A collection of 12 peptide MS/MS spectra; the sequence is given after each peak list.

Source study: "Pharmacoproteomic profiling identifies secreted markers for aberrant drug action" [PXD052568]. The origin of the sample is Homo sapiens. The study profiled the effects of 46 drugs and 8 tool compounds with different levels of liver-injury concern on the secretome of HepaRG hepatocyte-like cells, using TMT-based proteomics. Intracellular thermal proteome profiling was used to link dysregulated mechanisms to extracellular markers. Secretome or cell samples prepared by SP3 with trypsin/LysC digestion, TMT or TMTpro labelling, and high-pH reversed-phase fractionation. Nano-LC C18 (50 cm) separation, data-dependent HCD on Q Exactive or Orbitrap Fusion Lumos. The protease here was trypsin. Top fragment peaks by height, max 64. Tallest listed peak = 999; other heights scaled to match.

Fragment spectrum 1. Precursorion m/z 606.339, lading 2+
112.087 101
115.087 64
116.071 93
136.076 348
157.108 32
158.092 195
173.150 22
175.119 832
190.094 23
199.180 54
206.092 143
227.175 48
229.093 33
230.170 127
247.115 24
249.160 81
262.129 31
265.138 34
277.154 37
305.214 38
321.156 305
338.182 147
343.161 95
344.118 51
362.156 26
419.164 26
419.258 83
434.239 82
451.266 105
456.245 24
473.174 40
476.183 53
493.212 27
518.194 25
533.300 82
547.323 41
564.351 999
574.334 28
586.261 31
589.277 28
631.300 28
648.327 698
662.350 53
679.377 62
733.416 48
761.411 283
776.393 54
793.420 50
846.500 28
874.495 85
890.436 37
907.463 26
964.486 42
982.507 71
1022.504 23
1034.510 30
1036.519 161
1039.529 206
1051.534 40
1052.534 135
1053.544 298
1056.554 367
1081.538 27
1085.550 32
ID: (+304.21)-NNDLLYR, high
Elemental formula: C47[13C]7H87N13[15N]2O16
Observed mass: 1210.663 Da
Stretches of unproven order: none
Matched peaks: 112.087 imm. R-NH3, 136.076 imm. Y, 157.108 y1-H2O, 158.092 y1-NH3, 175.119 y1, 199.180 LL-CO internal, 227.175 LL internal, 249.160 LY-CO internal, 277.154 LY internal, 305.214 intact tag, 321.156 y2-NH3, 338.182 y2, 343.161 NDL internal, 419.258 b1, 434.239 y3-NH3, 451.266 y3, 456.245 NDLL internal, 533.300 b2, 547.323 y4-NH3, 564.351 y4, 631.300 b3-NH3, 648.327 b3, 662.350 y5-NH3, 679.377 y5, 733.416 a4, 761.411 b4, 776.393 y6-NH3, 793.420 y6, 846.500 a5, 874.495 b5

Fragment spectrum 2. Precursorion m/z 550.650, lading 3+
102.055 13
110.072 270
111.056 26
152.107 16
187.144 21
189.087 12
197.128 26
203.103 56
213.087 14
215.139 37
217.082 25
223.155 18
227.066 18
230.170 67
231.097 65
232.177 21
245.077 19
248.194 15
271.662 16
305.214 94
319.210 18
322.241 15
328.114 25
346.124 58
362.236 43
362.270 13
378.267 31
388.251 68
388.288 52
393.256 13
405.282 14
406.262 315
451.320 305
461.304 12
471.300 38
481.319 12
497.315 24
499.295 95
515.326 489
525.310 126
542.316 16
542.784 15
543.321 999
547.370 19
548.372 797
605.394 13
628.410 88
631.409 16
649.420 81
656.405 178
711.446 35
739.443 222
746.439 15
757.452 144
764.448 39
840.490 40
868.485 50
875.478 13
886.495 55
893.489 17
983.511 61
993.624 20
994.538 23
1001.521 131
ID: (+304.21)-THLTEDTPK(+304.21), high
Elemental formula: C60[13C]14H122N14[15N]4O23
Protein match: Sterol-4-alpha-carboxylate 3-dehydrogenase, decarboxylating (NSDHL, Q15738)
Organism: Homo sapiens
Observed mass: 1648.928 Da
Stretches of unproven order: none
Matched peaks: 102.055 imm. E, 110.072 imm. H, 187.144 LT-CO internal, 189.087 DT-CO internal, 197.128 LT-H2O internal, 203.103 TE-CO internal, 213.087 TE-H2O internal, 215.139 LT internal, 217.082 DT internal, 227.066 ED-H2O internal, 231.097 TE internal, 245.077 ED internal, 305.214 intact tag, 328.114 TED-H2O internal, 346.124 TED internal, 378.267 a1, 406.262 b1, 451.320 y1, 515.326 a2, 525.310 b2-H2O, 542.784 b7-H2O²⁺, 543.321 b2, 548.372 y2, 628.410 a3, 631.409 y3-H2O, 649.420 y3, 656.405 b3, 739.443 b4-H2O, 746.439 y4-H2O, 757.452 b4, 764.448 y4, 868.485 b5-H2O, 875.478 y5-H2O, 886.495 b5, 893.489 y5, 983.511 b6-H2O, 994.538 y6, 1001.521 b6

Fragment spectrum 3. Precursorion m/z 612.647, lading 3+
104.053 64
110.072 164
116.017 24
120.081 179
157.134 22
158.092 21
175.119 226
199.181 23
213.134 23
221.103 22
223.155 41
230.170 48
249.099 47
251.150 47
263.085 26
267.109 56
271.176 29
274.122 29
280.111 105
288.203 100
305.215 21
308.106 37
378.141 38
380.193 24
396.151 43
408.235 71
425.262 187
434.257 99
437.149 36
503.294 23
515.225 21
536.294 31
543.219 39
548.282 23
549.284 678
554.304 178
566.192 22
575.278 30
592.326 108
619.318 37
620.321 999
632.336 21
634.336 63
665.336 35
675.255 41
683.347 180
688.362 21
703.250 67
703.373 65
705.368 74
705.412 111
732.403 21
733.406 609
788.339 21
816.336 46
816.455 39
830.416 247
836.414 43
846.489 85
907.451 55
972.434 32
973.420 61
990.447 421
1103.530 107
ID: (+304.21)-EDALIC(+57.02)FEEHIR, high
Elemental formula: C74[13C]7H127N19[15N]2O25S
Observed mass: 1834.919 Da
Stretches of unproven order: none
Matched peaks: 110.072 imm. H, 120.081 imm. F, 158.092 y1-NH3, 175.119 y1, 213.134 y3²⁺, 223.155 HI-CO internal, 249.099 EH-H2O internal, 251.150 HI internal, 267.109 EH internal, 271.176 y2-NH3, 274.122 IC(+57.02) internal, 280.111 C(+57.02)F-CO internal, 288.203 y2, 305.215 intact tag, 308.106 C(+57.02)F internal, 378.141 EEH-H2O internal, 380.193 EHI internal, 396.151 EEH internal, 408.235 y3-NH3, 425.262 y3, 434.257 b1, 437.149 C(+57.02)FE internal, 536.294 y4-H2O, 543.219 FEEH internal, 549.284 b2, 554.304 y4, 566.192 C(+57.02)FEE internal, 592.326 a3, 620.321 b3, 665.336 y5-H2O, 683.347 y5, 705.412 a4, 733.406 b4, 830.416 y6, 846.489 b5, 972.434 y7-H2O, 973.420 y7-NH3, 990.447 y7, 1103.530 y8

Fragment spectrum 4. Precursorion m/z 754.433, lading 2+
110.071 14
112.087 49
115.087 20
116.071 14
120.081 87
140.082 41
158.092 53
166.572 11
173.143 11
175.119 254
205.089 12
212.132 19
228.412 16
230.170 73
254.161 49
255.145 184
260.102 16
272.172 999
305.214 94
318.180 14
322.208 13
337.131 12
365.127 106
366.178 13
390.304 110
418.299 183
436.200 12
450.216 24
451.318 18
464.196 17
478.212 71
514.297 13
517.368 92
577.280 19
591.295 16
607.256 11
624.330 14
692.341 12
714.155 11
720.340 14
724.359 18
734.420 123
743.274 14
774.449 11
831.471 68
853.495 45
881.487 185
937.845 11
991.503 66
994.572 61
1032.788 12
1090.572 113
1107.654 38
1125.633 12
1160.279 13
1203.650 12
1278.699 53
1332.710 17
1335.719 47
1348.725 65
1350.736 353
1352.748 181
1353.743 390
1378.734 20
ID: (+304.21)-LVC(+57.02)GFILEPR, high
Elemental formula: C63[13C]7H115N15[15N]2O17S
Protein match: BLOC-2 complex member HPS3 (HPS3, Q969F9)
Organism: Homo sapiens
Observed mass: 1506.851 Da
Stretches of unproven order: none
Matched peaks: 112.087 imm. R-NH3, 120.081 imm. F, 158.092 y1-NH3, 175.119 y1, 254.161 y2-H2O, 255.145 y2-NH3, 272.172 y2, 305.214 intact tag, 318.180 GFI internal, 365.127 C(+57.02)GF internal, 390.304 a1, 418.299 b1, 464.196 VC(+57.02)GF internal, 478.212 C(+57.02)GFI internal, 514.297 y4, 517.368 b2, 734.420 b4, 774.449 y6, 831.471 y7, 853.495 a5, 881.487 b5, 991.503 y8, 994.572 b6, 1090.572 y9, 1107.654 b7

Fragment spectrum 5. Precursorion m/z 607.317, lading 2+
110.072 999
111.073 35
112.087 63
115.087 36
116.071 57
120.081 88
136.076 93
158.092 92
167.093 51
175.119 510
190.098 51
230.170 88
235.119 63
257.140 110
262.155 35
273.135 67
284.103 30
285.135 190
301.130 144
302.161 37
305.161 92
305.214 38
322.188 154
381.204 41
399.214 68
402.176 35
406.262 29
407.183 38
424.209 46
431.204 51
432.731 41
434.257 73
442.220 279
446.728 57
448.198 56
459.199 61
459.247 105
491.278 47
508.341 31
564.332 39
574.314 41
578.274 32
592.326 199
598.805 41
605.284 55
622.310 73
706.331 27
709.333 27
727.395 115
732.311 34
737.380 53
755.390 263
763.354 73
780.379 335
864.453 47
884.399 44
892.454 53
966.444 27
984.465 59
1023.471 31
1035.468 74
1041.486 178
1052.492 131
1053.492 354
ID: (+304.21)-EGTYHFR, high
Elemental formula: C49[13C]7H81N13[15N]2O15
Observed mass: 1212.619 Da
Stretches of unproven order: none
Matched peaks: 110.072 imm. H, 111.073 imm. H isotope, 112.087 imm. R-NH3, 120.081 imm. F, 136.076 imm. Y, 158.092 y1-NH3, 175.119 y1, 257.140 HF-CO internal, 273.135 YH-CO internal, 285.135 HF internal, 301.130 YH internal, 305.161 y2-NH3, 305.214 intact tag, 322.188 y2, 402.176 TYH internal, 406.262 a1, 434.257 b1, 442.220 y3-NH3, 446.728 b5²⁺, 448.198 YHF internal, 459.199 GTYH internal, 459.247 y3, 491.278 b2, 564.332 a3, 574.314 b3-H2O, 592.326 b3, 598.805 precursor-NH3²⁺, 605.284 y4-NH3, 622.310 y4, 706.331 y5-NH3, 727.395 a4, 737.380 b4-H2O, 755.390 b4, 763.354 y6-NH3, 780.379 y6, 864.453 a5, 892.454 b5

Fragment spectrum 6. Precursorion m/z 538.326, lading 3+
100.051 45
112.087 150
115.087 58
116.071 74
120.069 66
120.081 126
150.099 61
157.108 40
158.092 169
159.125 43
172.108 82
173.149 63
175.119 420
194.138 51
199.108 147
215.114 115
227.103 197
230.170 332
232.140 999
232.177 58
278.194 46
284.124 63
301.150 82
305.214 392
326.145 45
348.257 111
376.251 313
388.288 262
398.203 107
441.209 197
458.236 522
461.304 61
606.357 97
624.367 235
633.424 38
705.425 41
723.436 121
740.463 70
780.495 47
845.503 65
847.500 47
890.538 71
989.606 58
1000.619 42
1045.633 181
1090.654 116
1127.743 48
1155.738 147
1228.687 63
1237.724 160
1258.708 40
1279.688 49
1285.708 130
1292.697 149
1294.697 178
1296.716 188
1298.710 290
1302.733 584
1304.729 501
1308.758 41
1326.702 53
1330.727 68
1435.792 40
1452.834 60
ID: (+304.21)-AFTVK(+304.21)PEGR, high
Elemental formula: C61[13C]14H123N15[15N]4O19
Protein match: RUS family member 1 (RUSF1, Q96GQ5)
Organism: Homo sapiens
Observed mass: 1611.956 Da
Stretches of unproven order: P6-E7
Matched peaks: 112.087 imm. R-NH3, 120.081 imm. F, 157.108 y1-H2O, 158.092 y1-NH3, 175.119 y1, 199.108 PE-CO internal, 215.114 y2-NH3, 227.103 PE internal, 232.140 y2, 284.124 PEG internal, 305.214 intact tag, 348.257 a1, 376.251 b1, 441.209 y4-NH3, 458.236 y4, 606.357 b3-H2O, 624.367 b3, 633.424 TVK(+304.21) internal, 705.425 b4-H2O, 723.436 b4, 780.495 FTVK(+304.21) internal, 890.538 y5, 989.606 y6, 1090.654 y7, 1127.743 a5, 1155.738 b5, 1237.724 y8

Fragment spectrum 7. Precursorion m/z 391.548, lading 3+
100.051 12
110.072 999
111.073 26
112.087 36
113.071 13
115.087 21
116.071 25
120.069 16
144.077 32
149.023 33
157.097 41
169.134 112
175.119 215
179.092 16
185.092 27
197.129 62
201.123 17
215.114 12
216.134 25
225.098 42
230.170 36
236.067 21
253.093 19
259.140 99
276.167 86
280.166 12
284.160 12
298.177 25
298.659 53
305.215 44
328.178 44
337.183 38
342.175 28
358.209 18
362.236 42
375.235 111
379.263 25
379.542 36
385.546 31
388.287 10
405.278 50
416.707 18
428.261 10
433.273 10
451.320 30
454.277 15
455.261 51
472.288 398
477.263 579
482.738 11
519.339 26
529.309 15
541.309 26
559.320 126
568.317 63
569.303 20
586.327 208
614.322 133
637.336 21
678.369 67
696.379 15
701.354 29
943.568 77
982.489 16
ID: (+304.21)-GDHSPVTR, high
Elemental formula: C43[13C]7H82N14[15N]2O16
Protein match: Protein unc-45 homolog A (UNC45A, Q9H3U1)
Organism: Homo sapiens
Observed mass: 1171.622 Da
Stretches of unproven order: none
Matched peaks: 110.072 imm. H, 112.087 imm. R-NH3, 157.097 SP-CO internal, 169.134 PV-CO internal, 175.119 y1, 185.092 SP internal, 197.129 PV internal, 201.123 VT internal, 225.098 HS internal, 253.093 DH internal, 259.140 y2-NH3, 276.167 y2, 280.166 y5²⁺, 284.160 SPV internal, 298.177 PVT internal, 298.659 b3-H2O²⁺, 305.215 intact tag, 342.175 b4-H2O²⁺, 358.209 y3-NH3, 362.236 b1, 375.235 y3, 385.546 precursor-H2O³⁺, 454.277 y4-H2O, 455.261 y4-NH3, 472.288 y4, 477.263 b2, 541.309 y5-H2O, 559.320 y5, 586.327 a3, 614.322 b3, 678.369 y6-H2O, 696.379 y6, 701.354 b4

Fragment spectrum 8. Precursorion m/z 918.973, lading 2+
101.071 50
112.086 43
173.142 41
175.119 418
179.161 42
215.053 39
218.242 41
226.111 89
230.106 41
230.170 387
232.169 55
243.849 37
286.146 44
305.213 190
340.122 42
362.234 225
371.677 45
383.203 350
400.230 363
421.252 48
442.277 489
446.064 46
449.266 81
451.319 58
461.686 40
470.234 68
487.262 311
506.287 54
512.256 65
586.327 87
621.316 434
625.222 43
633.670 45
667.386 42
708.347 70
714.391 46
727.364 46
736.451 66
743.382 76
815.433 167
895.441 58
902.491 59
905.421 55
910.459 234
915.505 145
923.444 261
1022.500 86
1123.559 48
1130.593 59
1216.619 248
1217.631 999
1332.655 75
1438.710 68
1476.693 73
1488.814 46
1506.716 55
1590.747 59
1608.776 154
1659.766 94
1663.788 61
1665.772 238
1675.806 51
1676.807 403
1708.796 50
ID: (+304.21)-GSGDSSQVTQVSPQR, high
Elemental formula: C68[13C]7H126N22[15N]2O29
Protein match: Integrin beta-3 (ITGB3, P05106)
Organism: Homo sapiens
Observed mass: 1835.931 Da
Stretches of unproven order: S6-Q7, P13-Q14
Matched peaks: 101.071 imm. Q, 112.086 imm. R-NH3, 175.119 y1, 286.146 y2-NH3, 305.213 intact tag, 362.234 b1, 383.203 y3-NH3, 400.230 y3, 449.266 b2, 470.234 y4-NH3, 487.262 y4, 506.287 b3, 586.327 y5, 621.316 b4, 708.347 b5, 714.391 y6, 815.433 y7, 895.441 a7, 905.421 b7-H2O, 910.459 precursor-NH3²⁺, 923.444 b7, 1022.500 b8, 1123.559 b9, 1216.619 y11, 1332.655 b11-H2O

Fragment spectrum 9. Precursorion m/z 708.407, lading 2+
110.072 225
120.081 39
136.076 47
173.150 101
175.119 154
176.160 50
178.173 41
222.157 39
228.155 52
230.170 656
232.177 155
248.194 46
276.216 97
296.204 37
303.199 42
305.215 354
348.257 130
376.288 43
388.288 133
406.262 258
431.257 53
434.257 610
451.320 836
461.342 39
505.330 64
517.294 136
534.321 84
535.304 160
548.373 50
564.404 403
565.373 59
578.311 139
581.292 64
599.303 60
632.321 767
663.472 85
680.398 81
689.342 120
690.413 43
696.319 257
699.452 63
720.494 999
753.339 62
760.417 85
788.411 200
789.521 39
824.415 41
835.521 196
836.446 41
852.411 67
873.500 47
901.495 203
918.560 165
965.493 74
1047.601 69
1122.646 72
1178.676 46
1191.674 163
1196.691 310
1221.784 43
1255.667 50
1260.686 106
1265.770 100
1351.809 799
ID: (+304.21)-M(+15.99)EDGVLK(+304.21), fairly high
Elemental formula: C49[13C]14H108N10[15N]4O19S
Protein match: Pleckstrin-2 (PLEK2, Q9NYT0)
Organism: Homo sapiens
Observed mass: 1414.799 Da
Stretches of unproven order: M1-E2
Matched peaks: 305.215 intact tag, 451.320 y1, 517.294 b2-CH4SO, 564.404 y2, 581.292 b2, 632.321 b3-CH4SO, 663.472 y3, 689.342 b4-CH4SO, 696.319 b3, 720.494 y4, 753.339 b4, 788.411 b5-CH4SO, 824.415 a5, 835.521 y5, 852.411 b5, 901.495 b6-CH4SO, 965.493 b6

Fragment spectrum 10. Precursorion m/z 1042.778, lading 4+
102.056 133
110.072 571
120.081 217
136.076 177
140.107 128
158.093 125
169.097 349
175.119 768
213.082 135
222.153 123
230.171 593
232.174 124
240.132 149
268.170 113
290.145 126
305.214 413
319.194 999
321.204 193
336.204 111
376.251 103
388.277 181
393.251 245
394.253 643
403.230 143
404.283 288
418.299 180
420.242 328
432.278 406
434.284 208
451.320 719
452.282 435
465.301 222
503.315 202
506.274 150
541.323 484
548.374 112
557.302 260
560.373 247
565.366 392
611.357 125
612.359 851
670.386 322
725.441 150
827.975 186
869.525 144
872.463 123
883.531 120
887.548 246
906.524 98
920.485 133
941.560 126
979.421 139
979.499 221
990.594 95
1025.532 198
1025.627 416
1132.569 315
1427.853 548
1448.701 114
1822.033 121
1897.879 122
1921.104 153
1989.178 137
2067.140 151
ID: (+304.21)-DHLPDLK(+304.21)PEPAVIESC(+57.02)M(+15.99)YTNTPDEQFILDR, fairly high
Elemental formula: C171[13C]14H289N41[15N]4O59S2
Protein match: Peroxisomal sarcosine oxidase (PIPOX, Q9P0Z9)
Organism: Homo sapiens
Observed mass: 4167.083 Da
Stretches of unproven order: P4-K7, P8-A11, I13-Y18, T19-T21, P22-D23, E24-I27
Matched peaks: 102.056 imm. E, 110.072 imm. H, 120.081 imm. F, 136.076 imm. Y, 158.093 y1-NH3, 175.119 y1, 290.145 y2, 305.214 intact tag, 403.230 y3, 420.242 b1, 557.302 b2, 670.386 b3, 920.485 y7, 1132.569 y9, 1427.853 b7, 1448.701 y12, 1822.033 b11, 1921.104 b12

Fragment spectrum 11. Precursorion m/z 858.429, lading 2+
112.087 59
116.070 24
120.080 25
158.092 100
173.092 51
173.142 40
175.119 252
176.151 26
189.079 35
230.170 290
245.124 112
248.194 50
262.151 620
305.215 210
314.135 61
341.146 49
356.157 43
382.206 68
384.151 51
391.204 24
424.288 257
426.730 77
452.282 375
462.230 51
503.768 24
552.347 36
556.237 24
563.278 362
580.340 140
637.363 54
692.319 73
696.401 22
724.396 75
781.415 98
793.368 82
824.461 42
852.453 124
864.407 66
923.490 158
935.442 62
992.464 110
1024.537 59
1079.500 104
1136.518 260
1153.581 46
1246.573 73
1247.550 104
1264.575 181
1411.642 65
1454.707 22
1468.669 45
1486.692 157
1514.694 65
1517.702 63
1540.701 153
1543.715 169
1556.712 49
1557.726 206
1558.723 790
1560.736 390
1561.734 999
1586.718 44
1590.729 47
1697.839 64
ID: (+304.21)-FQGSGAATETAESR, high
Elemental formula: C65[13C]7H115N19[15N]2O27
Protein match: Histone-lysine N-methyltransferase SETD1A (SETD1A, O15047)
Organism: Homo sapiens
Observed mass: 1714.843 Da
Stretches of unproven order: A11-E12
Matched peaks: 112.087 imm. R-NH3, 120.080 imm. F, 158.092 y1-NH3, 173.092 AT internal, 175.119 y1, 245.124 y2-NH3, 262.151 y2, 305.215 intact tag, 424.288 a1, 452.282 b1, 462.230 y4, 552.347 a2, 563.278 y5, 580.340 b2, 637.363 b3, 692.319 y6, 696.401 a4, 724.396 b4, 781.415 b5, 793.368 y7, 824.461 a6, 852.453 b6, 864.407 y8, 923.490 b7, 935.442 y9, 992.464 y10, 1024.537 b8, 1079.500 y11, 1136.518 y12, 1153.581 b9, 1246.573 y13-H2O, 1247.550 y13-NH3, 1264.575 y13, 1454.707 b12

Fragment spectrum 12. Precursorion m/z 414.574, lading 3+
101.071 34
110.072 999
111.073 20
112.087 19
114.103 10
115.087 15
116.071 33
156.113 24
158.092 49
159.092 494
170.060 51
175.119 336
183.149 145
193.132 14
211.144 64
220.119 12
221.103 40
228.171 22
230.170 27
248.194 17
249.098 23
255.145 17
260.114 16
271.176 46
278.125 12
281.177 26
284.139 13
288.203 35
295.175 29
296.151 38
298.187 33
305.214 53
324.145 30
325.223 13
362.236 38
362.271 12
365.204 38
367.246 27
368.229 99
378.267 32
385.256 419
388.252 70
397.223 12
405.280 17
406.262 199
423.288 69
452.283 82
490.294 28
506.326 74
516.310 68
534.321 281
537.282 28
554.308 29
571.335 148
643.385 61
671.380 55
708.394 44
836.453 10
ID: (+304.21)-TQHWPIR, high
Elemental formula: C51[13C]7H89N15[15N]2O13
Protein match: Myogenesis-regulating glycosidase (MYORG, Q6NSJ0)
Organism: Homo sapiens
Observed mass: 1240.700 Da
Stretches of unproven order: none
Matched peaks: 101.071 imm. Q, 110.072 imm. H, 111.073 imm. H isotope, 112.087 imm. R-NH3, 158.092 y1-NH3, 159.092 imm. W, 175.119 y1, 183.149 PI-CO internal, 193.132 y3²⁺, 211.144 PI internal, 271.176 y2-NH3, 284.139 WP internal, 288.203 y2, 296.151 HW-CO internal, 305.214 intact tag, 324.145 HW internal, 367.246 y3-H2O, 368.229 y3-NH3, 378.267 a1, 385.256 y3, 397.223 WPI internal, 406.262 b1, 506.326 a2, 516.310 b2-H2O, 534.321 b2, 554.308 y4-NH3, 571.335 y4, 643.385 a3, 671.380 b3, 708.394 y5, 836.453 y6